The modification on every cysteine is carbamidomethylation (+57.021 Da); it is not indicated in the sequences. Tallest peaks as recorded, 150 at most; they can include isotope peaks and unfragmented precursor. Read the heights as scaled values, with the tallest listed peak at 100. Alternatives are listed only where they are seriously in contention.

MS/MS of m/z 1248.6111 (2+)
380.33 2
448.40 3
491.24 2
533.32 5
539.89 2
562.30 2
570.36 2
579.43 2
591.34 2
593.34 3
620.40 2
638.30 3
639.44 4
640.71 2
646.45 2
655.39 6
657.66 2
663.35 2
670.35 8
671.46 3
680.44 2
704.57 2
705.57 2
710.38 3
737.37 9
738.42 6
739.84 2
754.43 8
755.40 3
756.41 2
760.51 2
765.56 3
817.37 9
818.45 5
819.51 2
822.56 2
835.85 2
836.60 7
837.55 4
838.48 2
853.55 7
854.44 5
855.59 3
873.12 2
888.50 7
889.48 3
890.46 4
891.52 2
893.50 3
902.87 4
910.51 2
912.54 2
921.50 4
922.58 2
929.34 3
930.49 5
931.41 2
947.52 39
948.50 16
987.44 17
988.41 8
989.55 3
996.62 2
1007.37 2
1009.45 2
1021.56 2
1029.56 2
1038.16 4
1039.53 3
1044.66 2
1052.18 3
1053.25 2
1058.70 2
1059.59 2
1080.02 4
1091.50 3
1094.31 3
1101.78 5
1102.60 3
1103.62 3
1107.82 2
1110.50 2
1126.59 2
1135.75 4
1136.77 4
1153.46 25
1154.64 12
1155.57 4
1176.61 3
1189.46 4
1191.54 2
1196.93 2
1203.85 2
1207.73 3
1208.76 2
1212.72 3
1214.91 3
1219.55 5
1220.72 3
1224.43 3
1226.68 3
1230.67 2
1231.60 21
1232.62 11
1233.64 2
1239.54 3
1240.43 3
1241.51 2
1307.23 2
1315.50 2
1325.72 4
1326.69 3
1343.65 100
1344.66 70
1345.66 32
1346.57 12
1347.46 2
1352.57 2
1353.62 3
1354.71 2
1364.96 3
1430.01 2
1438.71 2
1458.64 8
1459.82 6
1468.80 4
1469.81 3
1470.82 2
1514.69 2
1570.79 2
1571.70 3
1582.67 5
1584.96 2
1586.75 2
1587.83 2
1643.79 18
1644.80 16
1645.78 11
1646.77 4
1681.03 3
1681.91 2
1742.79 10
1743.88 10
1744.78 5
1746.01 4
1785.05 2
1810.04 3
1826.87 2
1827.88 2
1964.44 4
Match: FFVNFVVGQDPGSDVAFHFNPR
Match probability: 0.99
PTMs: none
Chemical formula: C118H162N30O31
Monoisotopic mass: 2495.2022 Da
Precursor mass error: +2.2 ppm
From protein: Galectin-4 (LGALS4, P56470)
Position in protein: 46-67
Organism: Homo sapiens
Observed mass: 2495.208 Da
Order not fixed by the main ion series: F1-F5, P11-D14, F19-R22
Peak labels:
491.24 b4-17
533.32 y4
638.30 b5-17
655.39 b5
670.35 y5
671.46 y5 iso1
737.37 b6-17
754.43 b6
755.40 b6 iso1
817.37 y6
818.45 y6 iso1
853.55 b7
854.44 b7 iso1
888.50 y7
889.48 y7 iso1
893.50 b8-17
910.51 b8
987.44 y8
988.41 y8 iso1
1021.56 b9-17
1153.46 b10
1154.64 b10 iso1
1325.72 y12-18
1343.65 y12
1344.66 y12 iso1
1458.64 y13
1459.82 y13 iso1
1586.75 y14
1587.83 y14 iso1
1643.79 y15
1644.80 y15 iso1
1742.79 y16
1743.88 y16 iso1
1826.87 b17
1827.88 b17 iso1

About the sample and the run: The sample analysed here came from Homo sapiens. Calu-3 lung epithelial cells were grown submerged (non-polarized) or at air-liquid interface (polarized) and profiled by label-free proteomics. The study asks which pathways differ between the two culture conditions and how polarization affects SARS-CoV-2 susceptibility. Proteins were cut into peptides with trypsin. The fragmentation method was CID, and the measurements were made on LTQ Orbitrap Velos. Low-resolution MS/MS; allow 0.5 m/z on fragment masses.